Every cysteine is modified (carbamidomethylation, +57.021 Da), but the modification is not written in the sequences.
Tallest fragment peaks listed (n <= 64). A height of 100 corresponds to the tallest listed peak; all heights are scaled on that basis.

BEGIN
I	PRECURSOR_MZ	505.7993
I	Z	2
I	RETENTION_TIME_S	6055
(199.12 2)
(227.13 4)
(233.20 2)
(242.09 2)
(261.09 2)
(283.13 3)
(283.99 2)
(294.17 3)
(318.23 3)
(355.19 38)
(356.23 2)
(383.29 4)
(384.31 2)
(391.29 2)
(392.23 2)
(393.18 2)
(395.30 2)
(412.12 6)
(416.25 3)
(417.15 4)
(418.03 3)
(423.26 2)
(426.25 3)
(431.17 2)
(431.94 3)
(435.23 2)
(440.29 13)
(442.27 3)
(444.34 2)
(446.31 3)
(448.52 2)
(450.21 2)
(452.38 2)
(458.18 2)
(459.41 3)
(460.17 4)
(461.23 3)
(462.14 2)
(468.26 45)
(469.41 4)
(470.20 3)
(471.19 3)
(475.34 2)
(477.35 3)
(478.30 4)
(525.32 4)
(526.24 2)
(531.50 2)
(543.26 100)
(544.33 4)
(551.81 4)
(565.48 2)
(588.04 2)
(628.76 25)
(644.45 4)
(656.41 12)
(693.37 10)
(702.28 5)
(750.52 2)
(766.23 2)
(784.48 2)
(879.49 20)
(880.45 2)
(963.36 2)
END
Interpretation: IIQLPQGEL
Chance of being right: 99%
Modified residues: none
Theoretical neutral mass: 1009.5808 Da
Precursor mass error: +3.2 ppm
Share of listed intensity explained: 65%
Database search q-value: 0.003
Precursor neutral mass: 1009.584 Da
Cleavage: one end was not made by the enzyme
Residues the ladder does not order: none
Fragment annotation: a2+ (199.12), b2+ (227.13), y2+ (261.09), y3+ (318.23), b3+ (355.19), b3+ isotope (356.23), a4+ (440.29), y4+ (446.31), b4+ (468.26), b4+ isotope (469.41), y5-H2O+ (525.32), y5+ (543.26), y5+ isotope (544.33), b5+ (565.48), y6+ (656.41), b6+ (693.37), b7+ (750.52), b8+ (879.49)

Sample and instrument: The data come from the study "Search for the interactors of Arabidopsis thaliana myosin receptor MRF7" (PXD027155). Source organism: Arabidopsis thaliana. Digestion: trypsin. Fragment spectra were generated by CID and measured on LTQ Orbitrap Velos. Fragments were measured at unit resolution, so match them within 0.5 m/z.